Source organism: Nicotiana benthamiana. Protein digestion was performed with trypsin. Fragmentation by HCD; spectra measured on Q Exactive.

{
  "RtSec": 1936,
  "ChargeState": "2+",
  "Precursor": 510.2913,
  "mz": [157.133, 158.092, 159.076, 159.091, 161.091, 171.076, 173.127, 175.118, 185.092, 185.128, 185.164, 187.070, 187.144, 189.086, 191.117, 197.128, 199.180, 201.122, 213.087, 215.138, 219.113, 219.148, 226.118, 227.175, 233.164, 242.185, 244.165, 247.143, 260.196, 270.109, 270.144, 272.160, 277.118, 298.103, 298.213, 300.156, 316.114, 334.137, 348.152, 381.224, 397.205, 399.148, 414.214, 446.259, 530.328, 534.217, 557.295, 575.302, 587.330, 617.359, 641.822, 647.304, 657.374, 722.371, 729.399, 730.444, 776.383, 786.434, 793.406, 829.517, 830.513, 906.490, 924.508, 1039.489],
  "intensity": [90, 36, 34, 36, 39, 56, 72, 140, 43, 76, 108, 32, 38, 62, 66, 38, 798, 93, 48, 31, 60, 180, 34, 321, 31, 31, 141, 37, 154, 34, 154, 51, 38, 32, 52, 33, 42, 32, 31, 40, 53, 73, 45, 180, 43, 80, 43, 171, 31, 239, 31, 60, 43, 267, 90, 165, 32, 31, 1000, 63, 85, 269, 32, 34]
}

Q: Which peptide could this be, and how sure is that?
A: ILAFEGELK, almost certain

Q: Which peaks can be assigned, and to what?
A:
157.133 → int(LA-CO)
159.076 → int(EG-CO)
185.128 → int(LA)
187.070 → int(EG)
191.117 → int(AF-CO)
199.180 → a2
219.113 → int(AF)
227.175 → b2
242.185 → y2-H2O
260.196 → y2
277.118 → int(FE)
298.103 → int(EGE-H2O)
298.213 → b3
300.156 → int(GEL)
316.114 → int(EGE)
334.137 → int(FEG)
348.152 → int(AFE)
397.205 → y7^2
446.259 → y4
557.295 → y5-H2O
575.302 → y5
722.371 → y6
776.383 → y7-NH3
793.406 → y7
906.490 → y8

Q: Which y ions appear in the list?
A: y2, y4, y5, y6, y7 and y8.

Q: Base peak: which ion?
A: m/z 793.406 corresponds to y7, i.e. the last 7 residues (AFEGELK), charge 1+.

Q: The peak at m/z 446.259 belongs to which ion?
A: For m/z 446.259, the assignment is y4: the last 4 residues (GELK), charge 1+.

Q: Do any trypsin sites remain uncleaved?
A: None were missed.